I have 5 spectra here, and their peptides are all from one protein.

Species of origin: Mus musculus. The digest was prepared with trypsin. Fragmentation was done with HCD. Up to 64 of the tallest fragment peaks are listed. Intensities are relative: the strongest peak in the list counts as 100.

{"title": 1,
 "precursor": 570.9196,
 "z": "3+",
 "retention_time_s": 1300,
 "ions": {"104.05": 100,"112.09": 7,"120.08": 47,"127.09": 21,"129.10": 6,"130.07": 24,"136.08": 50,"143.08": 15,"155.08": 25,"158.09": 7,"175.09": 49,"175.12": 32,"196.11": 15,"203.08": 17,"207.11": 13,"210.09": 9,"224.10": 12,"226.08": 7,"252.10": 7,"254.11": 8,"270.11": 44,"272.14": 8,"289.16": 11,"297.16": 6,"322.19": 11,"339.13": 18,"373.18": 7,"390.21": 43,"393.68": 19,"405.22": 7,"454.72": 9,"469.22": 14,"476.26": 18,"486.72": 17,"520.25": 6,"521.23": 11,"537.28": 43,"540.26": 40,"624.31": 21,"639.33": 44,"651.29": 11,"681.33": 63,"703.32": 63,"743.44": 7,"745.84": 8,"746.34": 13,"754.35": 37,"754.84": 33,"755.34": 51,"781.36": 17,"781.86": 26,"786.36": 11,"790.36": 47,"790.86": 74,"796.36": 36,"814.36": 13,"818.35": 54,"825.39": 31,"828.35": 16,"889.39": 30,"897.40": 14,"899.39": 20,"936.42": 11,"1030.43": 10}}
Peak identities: y1 +R at 175.12, y2 +N at 289.16, y3 +T at 390.21, y4 +F at 537.28, y5 +S at 624.31, y6 +G at 681.33, y7 +D at 796.36, y8 +T at 897.40, y12^2+ at 754.84, y13^2+ +A at 790.36, b2 +MA at 203.08, b5 +YRE at 651.29, b6 +Y at 814.36, b8 +TD at 1030.43, y1-17 at 158.09, y2-17 at 272.14, y3-17 at 373.18, y4-17 at 520.25, y12-18^2+ at 745.84, y13-18^2+ at 781.36, a2 at 175.09, a6 at 786.36, imm. M at 104.05, imm. R-17 at 112.09, imm. F at 120.08, imm. Y at 136.08, y12-18^2+ M+1 at 746.34, y12^2+ M+1 at 755.34, y13-18^2+ M+1 at 781.86, y13^2+ M+1 at 790.86
Proposed peptide: MAYREYTDGSFTNR
Reliability: high, 90%

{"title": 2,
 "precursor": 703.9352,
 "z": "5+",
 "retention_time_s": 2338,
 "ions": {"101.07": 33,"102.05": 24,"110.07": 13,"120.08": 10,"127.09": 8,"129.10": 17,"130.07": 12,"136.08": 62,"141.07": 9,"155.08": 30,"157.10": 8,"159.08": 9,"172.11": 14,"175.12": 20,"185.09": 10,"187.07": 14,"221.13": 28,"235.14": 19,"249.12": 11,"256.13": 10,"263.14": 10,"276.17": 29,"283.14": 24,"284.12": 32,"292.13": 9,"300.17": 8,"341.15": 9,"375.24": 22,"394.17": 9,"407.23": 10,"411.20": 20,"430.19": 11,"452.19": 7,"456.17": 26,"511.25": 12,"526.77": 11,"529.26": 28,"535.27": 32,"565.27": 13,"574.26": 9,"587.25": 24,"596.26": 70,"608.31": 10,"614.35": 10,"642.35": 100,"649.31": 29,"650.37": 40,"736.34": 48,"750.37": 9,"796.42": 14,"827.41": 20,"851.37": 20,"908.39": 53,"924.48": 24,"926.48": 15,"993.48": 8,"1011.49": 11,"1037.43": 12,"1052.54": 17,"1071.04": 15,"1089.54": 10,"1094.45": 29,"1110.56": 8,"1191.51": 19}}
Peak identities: y1 +R at 175.12, y2 +T at 276.17, y3 +V at 375.24, y4 +C(+57.02) at 535.27, y5 +N at 649.31, y6 +S at 736.34, y7 +D at 851.37, y8 +G at 908.39, y9 +E at 1037.43, y10 +G at 1094.45, y11 +P at 1191.51, y11^2+ at 596.26, b2 +AD at 187.07, b4 +DK at 430.19, b5 +V at 529.26, b6 +L at 642.35, b8 +PG at 796.42, b9 +Q at 924.48, b10 +Q at 1052.54, b10^2+ at 526.77, b11^2+ +Y at 608.31, b19^2+ at 1071.04, y11-18^2+ at 587.25, b5-18 at 511.25, b5-18^2+ at 256.13, b20-18^2+ at 1110.56, a2 at 159.08, a6 at 614.35, internal-PG-28 at 127.09, internal-PG at 155.08, internal-PS-28 at 157.10, internal-PS at 185.09, internal-YV-28 at 235.14, internal-YV at 263.14, internal-PGQ at 283.14, internal-PGE at 284.12, internal-QY at 292.13, internal-NEP at 341.15, internal-PGQQ at 411.20, internal-HANE at 452.19, internal-PGEGD at 456.17, internal-PGQQY at 574.26, imm. Q at 101.07, imm. E at 102.05, imm. H at 110.07, imm. Y at 136.08
Proposed peptide: ADDKVLPGQQYVYVLHANEPSPGEGDSNC(+57.02)VTR
Reliability: very high, 99%

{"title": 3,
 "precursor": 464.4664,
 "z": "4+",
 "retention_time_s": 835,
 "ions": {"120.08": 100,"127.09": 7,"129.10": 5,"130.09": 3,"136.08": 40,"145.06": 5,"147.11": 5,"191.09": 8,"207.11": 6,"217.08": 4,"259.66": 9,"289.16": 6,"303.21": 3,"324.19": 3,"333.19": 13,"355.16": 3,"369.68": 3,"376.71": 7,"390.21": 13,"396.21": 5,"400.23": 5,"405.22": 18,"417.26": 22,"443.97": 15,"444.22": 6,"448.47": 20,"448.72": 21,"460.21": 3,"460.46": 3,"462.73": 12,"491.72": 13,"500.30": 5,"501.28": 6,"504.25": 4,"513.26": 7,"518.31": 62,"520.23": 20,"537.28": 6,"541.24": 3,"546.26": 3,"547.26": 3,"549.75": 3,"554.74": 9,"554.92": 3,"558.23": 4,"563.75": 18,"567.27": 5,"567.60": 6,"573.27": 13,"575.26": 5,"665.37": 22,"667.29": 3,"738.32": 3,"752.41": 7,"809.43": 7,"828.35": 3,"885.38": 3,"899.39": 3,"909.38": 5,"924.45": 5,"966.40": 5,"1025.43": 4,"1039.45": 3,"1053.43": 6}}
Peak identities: y1 +K at 147.11, y2 +R at 303.21, y3 +N at 417.26, y4 +T at 518.31, y4^2+ at 259.66, y5 +F at 665.37, y5^2+ at 333.19, y6 +S at 752.41, y6^2+ at 376.71, y7 +G at 809.43, y7^2+ at 405.22, y8 +D at 924.45, y8^2+ at 462.73, y9^2+ +T at 513.26, y13^3+ at 546.26, b5 at 667.29, y1-18 at 129.10, y1-17 at 130.09, y3-17 at 400.23, y4-18 at 500.30, y4-17 at 501.28, y5-18^2+ at 324.19, y7-18^2+ at 396.21, y9-18^2+ at 504.25, b9-64 at 1039.45, a2 at 191.09, prec-64^4+ at 448.47, prec-17^4+ at 460.21, internal-GS at 145.06, internal-TD at 217.08, imm. F at 120.08, imm. Y at 136.08, prec-64^4+ M+1 at 448.72, prec-17^4+ M+1 at 460.46
Proposed peptide: M(+15.99)AYREYTDGSFTNRK
Reliability: very high, 99%

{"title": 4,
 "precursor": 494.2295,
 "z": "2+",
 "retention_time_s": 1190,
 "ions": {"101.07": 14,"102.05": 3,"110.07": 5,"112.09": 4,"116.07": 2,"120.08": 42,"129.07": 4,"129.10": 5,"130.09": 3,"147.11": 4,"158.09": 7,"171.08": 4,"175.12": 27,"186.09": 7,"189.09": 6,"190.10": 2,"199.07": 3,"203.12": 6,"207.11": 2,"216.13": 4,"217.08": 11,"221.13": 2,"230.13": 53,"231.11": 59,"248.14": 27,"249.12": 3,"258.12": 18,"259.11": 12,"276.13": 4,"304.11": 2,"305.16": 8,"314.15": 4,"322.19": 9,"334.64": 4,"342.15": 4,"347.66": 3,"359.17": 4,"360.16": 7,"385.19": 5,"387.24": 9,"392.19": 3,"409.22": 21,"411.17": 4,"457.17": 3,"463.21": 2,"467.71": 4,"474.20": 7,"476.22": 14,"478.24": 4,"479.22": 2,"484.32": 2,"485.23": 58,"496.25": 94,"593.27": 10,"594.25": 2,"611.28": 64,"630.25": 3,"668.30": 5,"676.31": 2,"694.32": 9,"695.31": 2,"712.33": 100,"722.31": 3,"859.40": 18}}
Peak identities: y1 +R at 175.12, y2 +F at 322.19, y3 +S at 409.22, y4 +S at 496.25, y5 +D at 611.28, y6 +T at 712.33, y7 +F at 859.40, b2 +QF at 276.13, y1-17 at 158.09, y2-17 at 305.16, y3-17 at 392.19, y4-18 at 478.24, y4-17 at 479.22, y5-18 at 593.27, y5-17 at 594.25, y6-18 at 694.32, y6-18^2+ at 347.66, b2-18 at 258.12, b2-17 at 259.11, b3-18 at 359.17, b3-17 at 360.16, b4-18 at 474.20, a1 at 101.07, a2 at 248.14, prec-18^2+ at 485.23, internal-TD-28 at 189.09, internal-TD-18 at 199.07, internal-TD at 217.08, internal-FT-28 at 221.13, internal-FT-18 at 231.11, internal-FT at 249.12, internal-TDS at 304.11, imm. R-17 at 112.09, imm. F at 120.08
Proposed peptide: QFTDSSFR
Reliability: very high, 99%

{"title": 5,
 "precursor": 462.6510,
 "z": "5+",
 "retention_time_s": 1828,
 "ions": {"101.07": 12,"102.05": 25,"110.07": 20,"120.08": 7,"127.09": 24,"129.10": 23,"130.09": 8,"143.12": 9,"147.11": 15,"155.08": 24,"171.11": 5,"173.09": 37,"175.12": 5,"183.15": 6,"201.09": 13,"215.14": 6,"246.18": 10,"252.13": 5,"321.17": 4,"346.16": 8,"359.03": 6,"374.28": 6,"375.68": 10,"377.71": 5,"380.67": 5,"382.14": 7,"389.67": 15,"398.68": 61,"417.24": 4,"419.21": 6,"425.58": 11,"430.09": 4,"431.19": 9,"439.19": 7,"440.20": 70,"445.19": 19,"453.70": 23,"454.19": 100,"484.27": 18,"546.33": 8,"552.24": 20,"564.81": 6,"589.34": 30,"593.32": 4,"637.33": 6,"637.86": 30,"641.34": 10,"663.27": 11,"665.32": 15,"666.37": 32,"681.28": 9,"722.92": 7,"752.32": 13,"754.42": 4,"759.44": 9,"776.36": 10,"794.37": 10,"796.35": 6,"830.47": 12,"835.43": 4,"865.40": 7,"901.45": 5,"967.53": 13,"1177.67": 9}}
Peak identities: y1 +K at 147.11, y2 +V at 246.18, y3 +K at 374.28, y5 +GD at 546.33, y7 +NV at 759.44, y8 +A at 830.47, y9 +H at 967.53, y9^2+ at 484.27, y11 +PI at 1177.67, y11^2+ at 589.34, y12^2+ +P at 637.86, y12^3+ at 425.58, y13^2+ +G at 666.37, y14^2+ +L at 722.92, b2 +AE at 201.09, b7 at 752.32, b8 +I at 865.40, y1-18 at 129.10, y1-17 at 130.09, a2 at 173.09, internal-GPP at 252.13, internal-DEH at 382.14, imm. E at 102.05, imm. H at 110.07
Proposed peptide: AEDEHLGILGPPIHANVGDKVK
Reliability: very high, 99%

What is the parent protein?
Ceruloplasmin (Cp, Q61147).

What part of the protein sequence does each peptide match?
ADDKVLPGQQYVYVLHANEPSPGEGDSNCVTR (145-176), MAYREYTDGSFTNR (422-435), MAYREYTDGSFTNRK (422-436), QFTDSSFR (781-788), AEDEHLGILGPPIHANVGDKVK (795-816).

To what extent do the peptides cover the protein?
The coverage comes to 77 of 1061 residues, or 7%.